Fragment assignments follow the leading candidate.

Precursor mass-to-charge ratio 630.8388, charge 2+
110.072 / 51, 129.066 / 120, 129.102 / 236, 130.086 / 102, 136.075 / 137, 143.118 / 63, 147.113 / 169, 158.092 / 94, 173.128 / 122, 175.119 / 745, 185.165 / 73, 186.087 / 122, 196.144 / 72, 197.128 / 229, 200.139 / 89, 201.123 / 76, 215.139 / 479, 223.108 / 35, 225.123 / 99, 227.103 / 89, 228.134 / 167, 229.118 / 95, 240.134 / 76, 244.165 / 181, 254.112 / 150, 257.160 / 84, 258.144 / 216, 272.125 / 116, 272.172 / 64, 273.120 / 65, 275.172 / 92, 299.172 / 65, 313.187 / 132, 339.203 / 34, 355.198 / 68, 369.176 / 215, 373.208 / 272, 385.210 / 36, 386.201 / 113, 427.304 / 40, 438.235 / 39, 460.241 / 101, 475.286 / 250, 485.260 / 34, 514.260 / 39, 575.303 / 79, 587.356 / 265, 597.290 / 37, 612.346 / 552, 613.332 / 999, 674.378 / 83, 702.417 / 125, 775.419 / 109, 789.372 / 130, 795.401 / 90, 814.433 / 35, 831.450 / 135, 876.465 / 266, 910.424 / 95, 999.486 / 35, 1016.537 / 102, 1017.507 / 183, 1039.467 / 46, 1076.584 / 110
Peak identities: {"y1": 147.113, "y2": 244.165, "y3": 373.208, "y5": 575.303, "y6": 674.378, "y7": 775.419, "y8": 876.465, "y10": 1076.584, "b3": 272.125, "b4": 385.210, "b10": 1017.507, "y1-H2O": 129.102, "y1-NH3": 130.086, "y3-H2O": 355.198, "b3-H2O": 254.112, "b10-H2O": 999.486}
Top candidate: SPSITTVTTEPK
Certainty: 99%
Formula: C54H93N13O21 | Calculated mass: 1259.6609 Da | Error: +1.7 ppm | Matched intensity: 23% | Backbone bonds with an ion: 9 of 11 | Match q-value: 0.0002 | Taxon: Apis mellifera | Measured neutral mass: 1259.663 Da | Order taken from the database: S1-P2

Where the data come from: Derived from Apis mellifera. The digesting enzyme was trypsin. The measurements were made on Q Exactive.